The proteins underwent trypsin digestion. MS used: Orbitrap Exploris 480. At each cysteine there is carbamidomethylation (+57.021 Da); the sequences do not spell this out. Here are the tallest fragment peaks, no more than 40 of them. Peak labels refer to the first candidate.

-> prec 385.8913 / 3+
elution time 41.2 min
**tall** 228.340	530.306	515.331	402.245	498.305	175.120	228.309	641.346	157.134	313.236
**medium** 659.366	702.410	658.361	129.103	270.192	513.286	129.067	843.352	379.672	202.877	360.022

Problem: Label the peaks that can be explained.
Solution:
y1 +R: 175.120
y3 +NL: 402.245
y4 +Q: 530.306
y5 +Q: 658.361
b2 +RL: 270.192
b4 +DI: 498.305
y4-NH3: 513.286
y5-NH3: 641.346

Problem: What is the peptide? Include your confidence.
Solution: RLDIQQNLR
Posterior probability: 99%
Runners-up: n/a

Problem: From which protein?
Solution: Tfp pilus assembly protein PilW (NCTC10529_01295, A0AAX2J5G7), residues 48 to 56.

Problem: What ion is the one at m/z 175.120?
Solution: What appears at m/z 175.120 is y1, namely the last residue (R), charge 1+.